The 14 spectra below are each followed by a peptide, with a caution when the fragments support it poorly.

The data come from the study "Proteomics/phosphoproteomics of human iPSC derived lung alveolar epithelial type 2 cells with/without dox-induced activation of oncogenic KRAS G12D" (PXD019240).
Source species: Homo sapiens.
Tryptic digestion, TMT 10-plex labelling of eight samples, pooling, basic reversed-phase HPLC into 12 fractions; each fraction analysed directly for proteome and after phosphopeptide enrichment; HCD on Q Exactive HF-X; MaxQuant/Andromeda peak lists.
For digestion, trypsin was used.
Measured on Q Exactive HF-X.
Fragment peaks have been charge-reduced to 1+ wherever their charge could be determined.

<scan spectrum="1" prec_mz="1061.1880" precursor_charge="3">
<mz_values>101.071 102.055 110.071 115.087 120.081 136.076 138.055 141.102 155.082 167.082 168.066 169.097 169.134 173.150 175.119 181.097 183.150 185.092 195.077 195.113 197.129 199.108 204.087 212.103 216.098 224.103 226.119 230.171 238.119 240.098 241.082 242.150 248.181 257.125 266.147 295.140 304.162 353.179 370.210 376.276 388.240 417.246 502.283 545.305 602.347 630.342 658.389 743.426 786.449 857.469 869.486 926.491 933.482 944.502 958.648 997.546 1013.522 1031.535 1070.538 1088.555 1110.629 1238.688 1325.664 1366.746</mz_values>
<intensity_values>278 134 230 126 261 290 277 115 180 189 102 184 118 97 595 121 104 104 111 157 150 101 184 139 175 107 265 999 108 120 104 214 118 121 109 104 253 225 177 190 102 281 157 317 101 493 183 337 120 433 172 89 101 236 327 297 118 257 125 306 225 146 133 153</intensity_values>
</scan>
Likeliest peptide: (tmt)-SAGGQLNSSGPS(ph)ASQLQQLQM(ox)QLQLER, 0.65; or (tmt)-SAGGQLNSSGPSAS(ph)QLQQLQM(ox)QLQLER, 0.35
These differ only in where the modification sits.
From protein: E3 ubiquitin-protein ligase KCMF1 (KCMF1, Q9P0J7); Protein positions: 212-238
What each peak is (first sequence):
101.071 immonium Q
102.055 immonium E
175.119 y1
230.171 cleaved tag
304.162 y2
370.210 internal QLQ
388.240 b2
417.246 y3
502.283 b4
545.305 y4
602.347 a5
630.342 b5
658.389 y5
743.426 b6
786.449 y6
857.469 b7
869.486 y7-64
926.491 b8-18
933.482 y7
944.502 b8
997.546 y8-64
1013.522 b9-18
1031.535 b9
1070.538 b10-18
1088.555 b10
1110.629 y9-64
1238.688 y10-64
1325.664 b13-98
1366.746 y11-64

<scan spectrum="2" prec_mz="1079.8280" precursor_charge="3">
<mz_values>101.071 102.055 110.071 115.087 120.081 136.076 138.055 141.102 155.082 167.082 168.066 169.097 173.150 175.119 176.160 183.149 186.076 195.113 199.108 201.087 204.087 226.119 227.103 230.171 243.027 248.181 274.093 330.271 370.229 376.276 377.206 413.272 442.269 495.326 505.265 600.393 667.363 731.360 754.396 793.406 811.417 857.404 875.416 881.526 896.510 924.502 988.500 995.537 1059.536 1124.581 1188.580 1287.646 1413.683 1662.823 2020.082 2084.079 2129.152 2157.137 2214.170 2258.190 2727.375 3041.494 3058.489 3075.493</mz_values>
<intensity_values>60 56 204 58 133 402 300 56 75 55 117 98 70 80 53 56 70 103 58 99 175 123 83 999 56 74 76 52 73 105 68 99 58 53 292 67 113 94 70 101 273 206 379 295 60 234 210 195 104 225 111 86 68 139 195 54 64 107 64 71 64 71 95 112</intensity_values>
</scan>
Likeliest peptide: (tmt)-M(ox)GAPESGLAEYLFDK(tmt)HTLGDS(ph)DNES, 0.50; or (tmt)-M(ox)GAPESGLAEYLFDK(tmt)HT(ph)LGDSDNES, 0.35
These differ only in where the modification sits.
From protein: Ferritin heavy chain (FTH1, P02794); Protein positions: 159-183
What each peak is (first sequence):
102.055 immonium E
110.071 immonium H
120.081 immonium F
136.076 immonium Y
226.119 internal GAP
230.171 cleaved tag
370.229 b2-64
377.206 b1
505.265 b3
667.363 b5-64
731.360 b5
754.396 b6-64
811.417 b7-64
857.404 b7-18
875.416 b7
924.502 b8-64
988.500 b8
995.537 b9-64
1059.536 b9
1124.581 b10-64
1188.580 b10
1287.646 b11-64
1413.683 y11-98
1662.823 b14-64
2020.082 b15-64
2084.079 b15
2157.137 b16-64
2258.190 b17-64

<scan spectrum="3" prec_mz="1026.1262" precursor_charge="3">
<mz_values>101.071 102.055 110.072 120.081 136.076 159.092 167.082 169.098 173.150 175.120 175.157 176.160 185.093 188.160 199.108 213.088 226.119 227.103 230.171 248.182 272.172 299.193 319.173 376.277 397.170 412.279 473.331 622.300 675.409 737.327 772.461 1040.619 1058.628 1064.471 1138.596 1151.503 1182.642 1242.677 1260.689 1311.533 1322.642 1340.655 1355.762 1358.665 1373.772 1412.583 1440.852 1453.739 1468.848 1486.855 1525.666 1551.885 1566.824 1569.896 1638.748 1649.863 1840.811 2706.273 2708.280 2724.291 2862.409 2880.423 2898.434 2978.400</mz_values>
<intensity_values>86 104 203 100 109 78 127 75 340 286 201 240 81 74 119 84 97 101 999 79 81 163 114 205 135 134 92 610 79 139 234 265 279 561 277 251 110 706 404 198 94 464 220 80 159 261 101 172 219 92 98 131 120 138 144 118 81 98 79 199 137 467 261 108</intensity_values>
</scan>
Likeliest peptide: (tmt)-S(ph)LS(ph)K(tmt)SDSDLLTC(cam)SPTEDATMGSR, 0.35; or (tmt)-S(ph)LSK(tmt)S(ph)DSDLLTC(cam)SPTEDATMGSR, 0.30; or (tmt)-S(ph)LSK(tmt)SDS(ph)DLLTC(cam)SPTEDATMGSR, 0.25; or (tmt)-S(ph)LSK(tmt)SDSDLLT(ph)C(cam)SPTEDATMGSR, 0.05
These differ only in where the modification sits.
From protein: Ankyrin repeat and SAM domain-containing protein 1A (ANKS1A, Q92625); Protein positions: 622-644
What each peak is (first sequence):
102.055 immonium E
175.120 y1
230.171 cleaved tag
319.173 y3
397.170 b1
412.279 b2-98
622.300 y6
737.327 y7
1064.471 y10
1138.596 b6-98
1151.503 y11
1311.533 y12
1340.655 b8-98
1412.583 y13
1453.739 b9-98
1525.666 y14
1566.824 b10-98
1638.748 y15
1840.811 y17

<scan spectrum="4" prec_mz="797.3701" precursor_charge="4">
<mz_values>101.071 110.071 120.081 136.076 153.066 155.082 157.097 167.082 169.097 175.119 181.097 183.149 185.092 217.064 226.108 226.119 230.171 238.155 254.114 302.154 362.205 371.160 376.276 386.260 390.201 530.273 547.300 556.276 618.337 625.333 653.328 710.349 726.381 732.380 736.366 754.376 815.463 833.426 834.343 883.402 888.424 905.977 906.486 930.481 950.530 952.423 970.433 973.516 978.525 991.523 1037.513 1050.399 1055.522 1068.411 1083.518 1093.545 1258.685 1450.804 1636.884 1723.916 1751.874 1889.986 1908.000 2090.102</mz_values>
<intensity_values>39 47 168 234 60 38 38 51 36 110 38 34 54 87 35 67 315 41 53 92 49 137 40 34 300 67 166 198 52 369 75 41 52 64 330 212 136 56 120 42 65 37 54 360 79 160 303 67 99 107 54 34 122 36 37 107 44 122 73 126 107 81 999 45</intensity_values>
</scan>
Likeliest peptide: (tmt)-C(cam)PS(ph)PTM(ox)S(ph)LPSSWK(tmt)YPTNAPGAFR, 0.95; or (tmt)-C(cam)PS(ph)PT(ph)M(ox)SLPSSWK(tmt)YPTNAPGAFR, 0.05
These differ only in where the modification sits.
Modifications: a TMT 6/10/11-plex tag on the N-terminus, carbamidomethylation on C1, phosphorylation on S3, oxidation on M6, phosphorylation on S7 and a TMT 6/10/11-plex tag on K13; Precursor error: -0.3 ppm; From protein: Synaptopodin (SYNPO, Q8N3V7); Protein positions: 752-774
What each peak is (first sequence):
120.081 immonium F
136.076 immonium Y
155.082 internal PG
157.097 internal PS-28
167.082 internal PS-18
169.097 internal AP
175.119 y1
185.092 internal PS
226.119 internal APG
230.171 cleaved tag
362.205 a1
390.201 b1
530.273 y5-17
547.300 y5
556.276 b3-98
618.337 y6
653.328 b4-98
732.380 y7
754.376 b5-98
815.463 internal PSSWK(tmt)
833.426 y8
834.343 b5-18
905.977 y14(2+)
906.486 y14(2+)+i
930.481 y9
978.525 internal PSSWK(tmt)Y
1068.411 b7-98
1093.545 y10
1450.804 y11
1636.884 y12
1723.916 y13
1889.986 y15-18
1908.000 y15
2090.102 y17-98

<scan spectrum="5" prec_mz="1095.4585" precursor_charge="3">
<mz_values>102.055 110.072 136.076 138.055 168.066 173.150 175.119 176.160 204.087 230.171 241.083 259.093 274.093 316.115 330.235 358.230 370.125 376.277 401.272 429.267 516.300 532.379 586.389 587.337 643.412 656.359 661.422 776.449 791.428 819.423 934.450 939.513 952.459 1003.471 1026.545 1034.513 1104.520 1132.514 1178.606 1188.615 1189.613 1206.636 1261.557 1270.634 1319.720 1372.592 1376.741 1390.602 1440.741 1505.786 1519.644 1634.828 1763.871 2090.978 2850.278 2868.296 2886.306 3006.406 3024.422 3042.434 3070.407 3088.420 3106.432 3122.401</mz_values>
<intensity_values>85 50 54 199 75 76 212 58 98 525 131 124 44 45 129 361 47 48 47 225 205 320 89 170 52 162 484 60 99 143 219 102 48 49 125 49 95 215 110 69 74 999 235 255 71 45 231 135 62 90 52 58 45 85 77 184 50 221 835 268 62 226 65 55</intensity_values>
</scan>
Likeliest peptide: (tmt)-QASAS(ph)YDS(ph)EEEEEGLPM(ox)SYDEK(tmt)R, 0.99
Modifications: a TMT 6/10/11-plex tag on the N-terminus, phosphorylation on S5, phosphorylation on S8, oxidation on M17 and a TMT 6/10/11-plex tag on K22; Precursor error: -0.7 ppm; From protein: Bromodomain-containing protein 3 (BRD3, Q15059); Protein positions: 556-578
What each peak is:
102.055 immonium E
136.076 immonium Y
175.119 y1
230.171 cleaved tag
316.115 internal EEG
330.235 a1
358.230 b1
401.272 a2
429.267 b2
516.300 b3
532.379 y2
587.337 b4
643.412 y3-18
656.359 b5-98
661.422 y3
776.449 y4
819.423 b6-98
934.450 b7-98
939.513 y5
1026.545 y6
1206.636 y8-64
1270.634 y8
1319.720 y9-64
1376.741 y10-64
1440.741 y10
1505.786 y11-64
1634.828 y12-64
1763.871 y13-64

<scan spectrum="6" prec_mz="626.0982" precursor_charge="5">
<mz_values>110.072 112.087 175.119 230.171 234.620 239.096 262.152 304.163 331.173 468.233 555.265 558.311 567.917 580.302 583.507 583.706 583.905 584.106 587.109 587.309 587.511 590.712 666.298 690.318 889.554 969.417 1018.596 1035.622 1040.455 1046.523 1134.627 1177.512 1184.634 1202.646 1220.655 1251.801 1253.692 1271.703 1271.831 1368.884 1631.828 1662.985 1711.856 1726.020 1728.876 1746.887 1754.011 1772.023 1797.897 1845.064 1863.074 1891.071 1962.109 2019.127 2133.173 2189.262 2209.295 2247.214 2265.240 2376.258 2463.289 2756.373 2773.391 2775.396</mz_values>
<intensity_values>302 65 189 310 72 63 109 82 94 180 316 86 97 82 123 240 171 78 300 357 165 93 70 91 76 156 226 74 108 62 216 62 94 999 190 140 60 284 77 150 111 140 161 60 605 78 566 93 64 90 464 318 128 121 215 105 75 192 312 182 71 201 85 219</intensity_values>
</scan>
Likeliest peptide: (tmt)-GTK(tmt)GSEDS(ph)PPK(tmt)HAGNNESHS(ph)SR, 0.90
Modifications: a TMT 6/10/11-plex tag on the N-terminus, a TMT 6/10/11-plex tag on K3, phosphorylation on S8, a TMT 6/10/11-plex tag on K11 and phosphorylation on S20; Precursor error: +0.3 ppm; From protein: Phosphatidylserine synthase 1 (PTDSS1, P48651); Protein positions: 435-456
What each peak is:
110.072 immonium H
112.087 immonium R-17
175.119 y1
230.171 cleaved tag
234.620 y4-98(2+)
262.152 y2
331.173 y3-98
468.233 y4-98
555.265 y5-98
558.311 b7-18(2+)
889.554 b5
969.417 y9-98
1018.596 b6
1040.455 y10-98
1177.512 y11-98
1202.646 b8-98
1631.828 y13-98
1728.876 y14-98
1754.011 b11-98
1891.071 b12-98
1962.109 b13-98
2019.127 b14-98
2133.173 b15-98
2247.214 b16-98
2376.258 b17-98
2463.289 b18-98

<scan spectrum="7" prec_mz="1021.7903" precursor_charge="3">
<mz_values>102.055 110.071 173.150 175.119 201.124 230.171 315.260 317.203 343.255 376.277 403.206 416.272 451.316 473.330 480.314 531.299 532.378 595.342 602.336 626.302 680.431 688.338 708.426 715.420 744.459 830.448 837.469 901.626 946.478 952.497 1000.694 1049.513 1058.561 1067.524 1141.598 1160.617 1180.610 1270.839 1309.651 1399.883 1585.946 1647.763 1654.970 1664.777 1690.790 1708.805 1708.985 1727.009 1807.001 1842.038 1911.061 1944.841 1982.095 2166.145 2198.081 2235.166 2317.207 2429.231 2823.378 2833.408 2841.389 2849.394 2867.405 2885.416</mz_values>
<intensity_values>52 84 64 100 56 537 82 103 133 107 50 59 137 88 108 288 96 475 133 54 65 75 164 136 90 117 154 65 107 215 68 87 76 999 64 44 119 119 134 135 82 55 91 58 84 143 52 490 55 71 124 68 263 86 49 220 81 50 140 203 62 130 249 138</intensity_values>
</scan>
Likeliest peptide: (tmt)-SVDALDDLT(ph)PPSTAESGSRS(ph)PTSNGGR, 0.20; or (tmt)-SVDALDDLTPPSTAESGS(ph)RS(ph)PTSNGGR, 0.10; or (tmt)-SVDALDDLT(ph)PPS(ph)TAESGSRSPTSNGGR, 0.10; or (tmt)-SVDALDDLTPPSTAES(ph)GSRS(ph)PTSNGGR, 0.05
These differ only in where the modification sits.
What each peak is (first sequence):
102.055 immonium E
175.119 y1
230.171 cleaved tag
317.203 b1
403.206 y4
416.272 b2
531.299 b3
602.336 b4
688.338 y7
715.420 b5
830.448 b6
1058.561 b8
1141.598 b9-98

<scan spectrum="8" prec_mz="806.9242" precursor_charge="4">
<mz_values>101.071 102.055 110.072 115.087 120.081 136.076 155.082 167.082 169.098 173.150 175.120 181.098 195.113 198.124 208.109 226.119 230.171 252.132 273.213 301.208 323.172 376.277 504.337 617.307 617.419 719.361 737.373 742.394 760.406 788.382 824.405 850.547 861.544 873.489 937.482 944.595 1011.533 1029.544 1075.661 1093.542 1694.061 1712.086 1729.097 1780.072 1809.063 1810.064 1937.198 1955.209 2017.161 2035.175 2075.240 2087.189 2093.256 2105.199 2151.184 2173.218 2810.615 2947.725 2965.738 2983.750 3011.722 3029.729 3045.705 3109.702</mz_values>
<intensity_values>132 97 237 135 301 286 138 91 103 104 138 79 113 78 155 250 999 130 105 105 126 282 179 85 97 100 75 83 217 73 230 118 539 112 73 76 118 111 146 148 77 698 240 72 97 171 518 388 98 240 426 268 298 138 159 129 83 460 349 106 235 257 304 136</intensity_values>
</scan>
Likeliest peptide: (tmt)-AM(ox)STTSISS(ph)PQPGK(tmt)LRS(ph)PFLQK(tmt), 0.70; or (tmt)-AM(ox)STTSIS(ph)SPQPGK(tmt)LRS(ph)PFLQK(tmt), 0.20
These differ only in where the modification sits.
From protein: Drebrin-like protein (DBNL, Q9UJU6); Protein positions: 267-288
What each peak is (first sequence):
101.071 immonium Q
120.081 immonium F
230.171 cleaved tag
273.213 a1
301.208 b1
376.277 y1
504.337 y2
617.419 y3
719.361 b5-18
737.373 b5
760.406 b6-64
824.405 b6
861.544 y5
873.489 b7-64
937.482 b7
1093.542 b9-98
1809.063 y11
1810.064 y11+i
2017.161 y13-17

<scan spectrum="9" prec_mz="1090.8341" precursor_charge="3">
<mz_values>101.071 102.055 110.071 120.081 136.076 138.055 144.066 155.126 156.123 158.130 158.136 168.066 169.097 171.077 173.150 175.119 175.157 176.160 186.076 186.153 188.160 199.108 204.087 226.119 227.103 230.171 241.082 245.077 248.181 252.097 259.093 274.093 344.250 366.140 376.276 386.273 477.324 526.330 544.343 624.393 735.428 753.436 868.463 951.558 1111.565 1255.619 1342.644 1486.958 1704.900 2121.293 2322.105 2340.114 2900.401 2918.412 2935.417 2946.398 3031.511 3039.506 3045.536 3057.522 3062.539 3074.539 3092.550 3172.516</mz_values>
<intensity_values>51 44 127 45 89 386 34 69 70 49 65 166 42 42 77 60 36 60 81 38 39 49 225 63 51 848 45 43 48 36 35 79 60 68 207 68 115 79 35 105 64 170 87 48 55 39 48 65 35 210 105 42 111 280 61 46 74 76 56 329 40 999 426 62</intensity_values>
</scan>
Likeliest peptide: (tmt)-RASSK(tmt)GGGGY(ph)T(ph)C(cam)QSGSGWDEFTK(tmt), 0.35; or (tmt)-RASS(ph)K(tmt)GGGGYT(ph)C(cam)QSGSGWDEFTK(tmt), 0.15; or (tmt)-RASS(ph)K(tmt)GGGGY(ph)TC(cam)QSGSGWDEFTK(tmt), 0.10; or (tmt)-RASSK(tmt)GGGGY(ph)TC(cam)QS(ph)GSGWDEFTK(tmt), 0.05
These differ only in where the modification sits.
What each peak is (first sequence):
101.071 immonium Q
102.055 immonium E
120.081 immonium F
136.076 immonium Y
230.171 cleaved tag
376.276 y1
386.273 b1
477.324 y2
526.330 b3-18
544.343 b3
624.393 y3
735.428 y4-18
753.436 y4
868.463 y5
1111.565 y7
1255.619 y9
1342.644 y10

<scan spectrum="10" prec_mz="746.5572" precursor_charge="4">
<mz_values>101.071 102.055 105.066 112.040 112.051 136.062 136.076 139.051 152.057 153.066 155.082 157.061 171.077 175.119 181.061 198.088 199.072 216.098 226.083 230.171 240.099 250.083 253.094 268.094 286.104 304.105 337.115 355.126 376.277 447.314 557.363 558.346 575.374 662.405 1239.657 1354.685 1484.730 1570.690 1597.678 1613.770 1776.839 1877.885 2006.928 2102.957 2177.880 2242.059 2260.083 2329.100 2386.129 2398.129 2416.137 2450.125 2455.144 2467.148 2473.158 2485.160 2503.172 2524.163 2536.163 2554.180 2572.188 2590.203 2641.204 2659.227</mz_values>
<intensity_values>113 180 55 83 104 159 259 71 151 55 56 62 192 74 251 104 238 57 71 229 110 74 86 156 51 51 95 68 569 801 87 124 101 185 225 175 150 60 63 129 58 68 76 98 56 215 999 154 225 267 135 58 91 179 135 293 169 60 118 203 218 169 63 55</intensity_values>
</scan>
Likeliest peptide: (ac)-S(ph)SSSSS(ph)PRETYEEDREYESQAK(tmt), 0.20; or (ac)-SS(ph)SSSS(ph)PRETYEEDREYESQAK(tmt), 0.10; or (ac)-S(ph)SSS(ph)SSPRETYEEDREYESQAK(tmt), 0.05; or (ac)-S(ph)SSSS(ph)SPRETYEEDREYESQAK(tmt), 0.05
These differ only in where the modification sits.
What each peak is (first sequence):
101.071 immonium Q
102.055 immonium E
136.076 immonium Y
199.072 b2-98
230.171 cleaved tag
286.104 b3-98
376.277 y1
447.314 y2
557.363 y3-18
558.346 y3-17
575.374 y3
662.405 y4
1239.657 y8
1354.685 y9
2242.059 y16-17

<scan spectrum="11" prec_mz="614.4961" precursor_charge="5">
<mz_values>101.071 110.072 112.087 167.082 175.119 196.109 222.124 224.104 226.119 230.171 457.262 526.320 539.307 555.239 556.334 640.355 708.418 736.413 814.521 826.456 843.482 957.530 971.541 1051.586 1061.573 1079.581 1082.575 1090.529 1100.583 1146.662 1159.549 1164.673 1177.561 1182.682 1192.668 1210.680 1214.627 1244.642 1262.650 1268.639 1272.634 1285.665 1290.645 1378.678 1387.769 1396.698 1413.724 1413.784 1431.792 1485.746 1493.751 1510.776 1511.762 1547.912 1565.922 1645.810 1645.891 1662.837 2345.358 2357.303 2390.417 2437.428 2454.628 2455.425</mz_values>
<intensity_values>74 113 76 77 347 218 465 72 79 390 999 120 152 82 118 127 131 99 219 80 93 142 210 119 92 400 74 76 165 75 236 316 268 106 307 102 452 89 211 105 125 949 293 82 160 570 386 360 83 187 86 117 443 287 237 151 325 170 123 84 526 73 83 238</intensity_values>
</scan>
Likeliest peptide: (tmt)-SGT(ph)PPRQGSITS(ph)PQANEQSVTPQRR, 0.75; or (tmt)-S(ph)GTPPRQGSITS(ph)PQANEQSVTPQRR, 0.15
These differ only in where the modification sits.
From protein: Serine/arginine repetitive matrix protein 2 (SRRM2, Q9UQ35); Protein positions: 846-870
What each peak is (first sequence):
101.071 immonium Q
112.087 immonium R-17
175.119 y1
226.119 internal PQ
230.171 cleaved tag
457.262 b3-98
539.307 y4-17
555.239 b3
556.334 y4
640.355 y5-17
826.456 y7-17
843.482 y7
971.541 y8
1079.581 b9-98
1082.575 y9-18
1090.529 b8
1100.583 y9
1159.549 b9-18
1177.561 b9
1192.668 b10-98
1214.627 y10
1262.650 a10
1268.639 y11-17
1272.634 b10-18
1285.665 y11
1290.645 b10
1396.698 y12-17
1413.724 y12
1493.751 y13-17
1510.776 y13

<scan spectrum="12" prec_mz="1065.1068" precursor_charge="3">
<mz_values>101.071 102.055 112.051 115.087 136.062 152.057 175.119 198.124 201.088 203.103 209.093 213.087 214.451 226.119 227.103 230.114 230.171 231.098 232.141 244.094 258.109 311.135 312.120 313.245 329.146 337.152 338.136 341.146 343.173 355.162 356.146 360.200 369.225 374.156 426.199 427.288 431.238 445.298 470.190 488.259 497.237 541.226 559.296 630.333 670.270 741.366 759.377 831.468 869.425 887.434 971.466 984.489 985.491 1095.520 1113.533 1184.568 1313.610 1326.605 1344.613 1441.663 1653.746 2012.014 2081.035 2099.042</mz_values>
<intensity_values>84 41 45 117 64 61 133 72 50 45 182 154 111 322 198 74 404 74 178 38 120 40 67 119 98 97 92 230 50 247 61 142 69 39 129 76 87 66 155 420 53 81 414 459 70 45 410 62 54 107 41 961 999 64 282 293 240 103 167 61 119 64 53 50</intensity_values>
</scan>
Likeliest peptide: (ac)-TTES(ph)GSDS(ph)ESK(tmt)PDQEAEPQEAAGAQGR, 0.15; or (ac)-TTESGS(ph)DS(ph)ESK(tmt)PDQEAEPQEAAGAQGR, 0.15; or (ac)-TTESGS(ph)DSES(ph)K(tmt)PDQEAEPQEAAGAQGR, 0.15; or (ac)-TTES(ph)GSDSES(ph)K(tmt)PDQEAEPQEAAGAQGR, 0.10
These differ only in where the modification sits.
What each peak is (first sequence):
101.071 immonium Q
102.055 immonium E
175.119 y1
198.124 internal PQ-28
201.088 internal EA
203.103 internal TE-28
213.087 internal PD
226.119 internal PQ
227.103 b2-18
230.114 internal QE-28
230.171 cleaved tag
231.098 internal TE
232.141 y2
244.094 internal DQ
258.109 internal QE
311.135 internal QEA-18
329.146 internal QEA
337.152 internal EPQ-18
341.146 internal PDQ
343.173 y3-17
355.162 internal EPQ
356.146 b3-18
360.200 y3
374.156 b3
426.199 internal AEPQ
427.288 internal SK(tmt)-18
431.238 y4
445.298 internal SK(tmt)
470.190 internal PDQE
488.259 y5
497.237 internal PQEAA
541.226 internal PDQEA
559.296 y6
630.333 y7
670.270 internal PDQEAE
741.366 y8-18
759.377 y8
869.425 y9-18
887.434 y9
984.489 y10
985.491 y10+i
1095.520 y11-18
1113.533 y11
1184.568 y12
1313.610 y13
1441.663 y14
1653.746 y16

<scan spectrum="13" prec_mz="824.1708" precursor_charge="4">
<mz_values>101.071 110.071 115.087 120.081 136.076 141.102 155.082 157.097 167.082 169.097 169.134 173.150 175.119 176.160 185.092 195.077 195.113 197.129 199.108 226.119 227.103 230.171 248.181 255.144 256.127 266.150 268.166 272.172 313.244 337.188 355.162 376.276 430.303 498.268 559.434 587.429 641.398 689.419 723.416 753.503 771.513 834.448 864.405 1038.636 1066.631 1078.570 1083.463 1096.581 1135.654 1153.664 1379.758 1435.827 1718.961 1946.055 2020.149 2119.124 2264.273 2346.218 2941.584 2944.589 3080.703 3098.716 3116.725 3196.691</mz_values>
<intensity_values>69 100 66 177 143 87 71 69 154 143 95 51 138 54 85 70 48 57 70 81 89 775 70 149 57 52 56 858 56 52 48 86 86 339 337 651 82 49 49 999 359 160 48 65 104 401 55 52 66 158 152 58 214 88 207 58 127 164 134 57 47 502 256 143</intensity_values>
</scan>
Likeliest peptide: (tmt)-K(tmt)PSPSES(ph)PEPWK(tmt)PFPAVS(ph)PEPR, 0.65; or (tmt)-K(tmt)PSPS(ph)ESPEPWK(tmt)PFPAVS(ph)PEPR, 0.25
These differ only in where the modification sits.
From protein: Chromosome alignment-maintaining phosphoprotein 1 (CHAMP1, Q96JM3); Protein positions: 280-301
What each peak is (first sequence):
120.081 immonium F
141.102 internal PA-28
157.097 internal PS-28
167.082 internal PS-18
169.097 internal PA
175.119 y1
185.092 internal PS
199.108 internal PE-28
227.103 internal PE
230.171 cleaved tag
255.144 y2-17
268.166 internal PAV
272.172 y2
498.268 y4
559.434 a1
587.429 b1
641.398 internal PWK(tmt)
753.503 b3-18
771.513 b3
834.448 y8-98
1066.631 b6-18
1078.570 y10-98
1153.664 b7-98
1379.758 b9-98
1435.827 y11-98
1718.961 y13-98
2020.149 b12-98
2264.273 b14-98

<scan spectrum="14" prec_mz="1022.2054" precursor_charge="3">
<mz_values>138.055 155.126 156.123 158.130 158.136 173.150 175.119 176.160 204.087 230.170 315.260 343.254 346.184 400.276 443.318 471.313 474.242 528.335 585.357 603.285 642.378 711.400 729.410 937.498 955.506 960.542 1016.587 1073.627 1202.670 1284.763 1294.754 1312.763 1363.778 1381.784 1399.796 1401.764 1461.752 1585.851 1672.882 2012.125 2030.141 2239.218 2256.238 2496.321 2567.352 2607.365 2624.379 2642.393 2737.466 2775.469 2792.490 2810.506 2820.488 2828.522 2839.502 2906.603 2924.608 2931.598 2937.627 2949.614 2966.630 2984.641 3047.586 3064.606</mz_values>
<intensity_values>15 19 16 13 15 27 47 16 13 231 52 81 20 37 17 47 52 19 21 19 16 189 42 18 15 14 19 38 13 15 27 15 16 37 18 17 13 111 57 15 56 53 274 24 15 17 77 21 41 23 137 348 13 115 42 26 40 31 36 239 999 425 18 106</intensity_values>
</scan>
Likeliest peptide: (tmt)-LGAGGGS(ph)PEK(tmt)SPSAQELK(tmt)EQGNR, 0.50; or (tmt)-LGAGGGSPEK(tmt)S(ph)PSAQELK(tmt)EQGNR, 0.45
These differ only in where the modification sits.
From protein: E3 ubiquitin-protein ligase CHIP (STUB1, Q9UNE7); Protein positions: 13-35
What each peak is (first sequence):
175.119 y1
230.170 cleaved tag
315.260 a1
343.254 b1
346.184 y3
400.276 b2
443.318 a3
471.313 b3
474.242 y4
528.335 b4
585.357 b5
603.285 y5
642.378 b6
711.400 b7-98
937.498 b9-98
960.542 y6
1073.627 y7
1202.670 y8
1294.754 b10-98
1381.784 b11-98
1401.764 y10
1461.752 b11-18
1585.851 y12
1672.882 y13
2012.125 y14-18
2030.141 y14
2239.218 y16-17
2256.238 y16
2496.321 y20-98
2567.352 y21-98
2624.379 y22-98
3064.606 prec